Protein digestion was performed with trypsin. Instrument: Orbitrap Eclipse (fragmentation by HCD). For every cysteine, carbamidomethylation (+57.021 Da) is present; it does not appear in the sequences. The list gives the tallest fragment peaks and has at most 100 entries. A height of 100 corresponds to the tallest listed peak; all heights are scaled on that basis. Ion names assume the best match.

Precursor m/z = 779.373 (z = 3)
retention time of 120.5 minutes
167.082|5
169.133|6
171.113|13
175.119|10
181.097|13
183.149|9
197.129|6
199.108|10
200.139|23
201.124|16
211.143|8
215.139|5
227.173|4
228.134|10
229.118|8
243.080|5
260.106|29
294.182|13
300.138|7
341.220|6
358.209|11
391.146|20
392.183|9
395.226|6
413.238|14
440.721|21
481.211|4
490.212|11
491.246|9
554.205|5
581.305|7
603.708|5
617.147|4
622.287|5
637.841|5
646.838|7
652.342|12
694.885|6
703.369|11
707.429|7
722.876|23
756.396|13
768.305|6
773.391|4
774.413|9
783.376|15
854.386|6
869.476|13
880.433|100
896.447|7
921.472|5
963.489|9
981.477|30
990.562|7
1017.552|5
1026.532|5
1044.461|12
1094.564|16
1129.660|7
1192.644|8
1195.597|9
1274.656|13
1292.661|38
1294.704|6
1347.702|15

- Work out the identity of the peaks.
  - y_1 +R, 175.119
- y_5, 581.305
- y_6 +A, 652.342
- y_7 +M, 783.376
- y_8 +P, 880.433
- y_8^2, 440.721
- y_9 +T, 981.477
- y_9^2, 491.246
- y_10 +L, 1094.564
- y_11 +T, 1195.597
- y_12 +P, 1292.661
- y_12^2, 646.838
- b_2 +VC, 260.106
- b_3 +M, 391.146
- b_4 +V, 490.212
- b_6 +YD, 768.305
- b_8 +LY, 1044.461
- y_9-H2O, 963.489
- y_12-H2O, 1274.656
- y_12-H2O^2, 637.841
- internal-PT-CO, 171.113
- internal-PT-H2O, 181.097
- internal-TL-H2O, 197.129
- internal-PT, 199.108
- internal-DL-CO, 201.124
- internal-TL, 215.139
- internal-DL, 229.118
- internal-PMA, 300.138
- internal-YDL, 392.183
- internal-PTLT, 413.238
- internal-CMVY, 554.205

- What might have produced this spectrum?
  VCMVYDLYPTLTPMATAYAR
Confidence: secure, 99%

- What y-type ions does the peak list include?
  y1, y5, y6, y7, y8, y9, y10, y11 and y12.

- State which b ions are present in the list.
  b2, b3, b4, b6 and b8.

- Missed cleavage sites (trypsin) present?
  Count: 0.